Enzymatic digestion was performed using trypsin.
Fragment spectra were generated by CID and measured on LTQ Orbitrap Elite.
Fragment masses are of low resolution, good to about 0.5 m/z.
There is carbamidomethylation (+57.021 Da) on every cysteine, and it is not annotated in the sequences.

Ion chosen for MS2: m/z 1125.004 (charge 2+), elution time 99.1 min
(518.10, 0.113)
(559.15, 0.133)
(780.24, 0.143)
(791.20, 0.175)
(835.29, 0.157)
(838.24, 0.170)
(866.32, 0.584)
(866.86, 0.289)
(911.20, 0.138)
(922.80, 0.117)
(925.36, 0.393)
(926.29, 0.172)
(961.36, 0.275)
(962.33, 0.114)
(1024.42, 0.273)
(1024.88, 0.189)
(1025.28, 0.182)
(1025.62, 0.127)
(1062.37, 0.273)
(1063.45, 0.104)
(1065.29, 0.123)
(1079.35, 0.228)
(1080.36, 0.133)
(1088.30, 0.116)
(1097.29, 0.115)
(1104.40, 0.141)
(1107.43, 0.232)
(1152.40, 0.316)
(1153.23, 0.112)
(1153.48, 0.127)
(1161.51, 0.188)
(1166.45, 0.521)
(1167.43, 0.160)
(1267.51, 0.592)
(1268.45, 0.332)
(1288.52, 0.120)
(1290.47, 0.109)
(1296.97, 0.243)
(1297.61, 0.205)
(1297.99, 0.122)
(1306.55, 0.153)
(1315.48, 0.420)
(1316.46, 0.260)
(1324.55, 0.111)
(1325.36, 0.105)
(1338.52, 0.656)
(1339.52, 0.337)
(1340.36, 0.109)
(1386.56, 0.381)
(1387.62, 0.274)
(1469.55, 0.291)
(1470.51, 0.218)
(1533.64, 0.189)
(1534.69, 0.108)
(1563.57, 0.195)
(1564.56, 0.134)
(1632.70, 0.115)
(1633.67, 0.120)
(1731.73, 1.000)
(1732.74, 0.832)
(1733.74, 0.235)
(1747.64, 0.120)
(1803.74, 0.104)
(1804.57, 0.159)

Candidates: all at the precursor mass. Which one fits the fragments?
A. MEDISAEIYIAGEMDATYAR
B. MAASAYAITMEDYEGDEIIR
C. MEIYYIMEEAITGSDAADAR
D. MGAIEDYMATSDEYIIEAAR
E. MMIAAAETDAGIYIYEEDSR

D = MGAIEDYMATSDEYIIEAAR.

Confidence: 99%
Peak annotations:
y5 559.15
b7 780.24
y7 835.29
b8 911.20
y9-NH3 1062.37
y9-NH3 iso1 1063.45
b10-H2O 1065.29
y9 1079.35
y9 iso1 1080.36
b11-H2O 1152.40
b11-H2O iso1 1153.23
y10 1166.45
y10 iso1 1167.43
y11 1267.51
y11 iso1 1268.45
y12 1338.52
y12 iso1 1339.52
y13 1469.55
y13 iso1 1470.51
y14 1632.70
y14 iso1 1633.67
y15 1747.64
b16 1803.74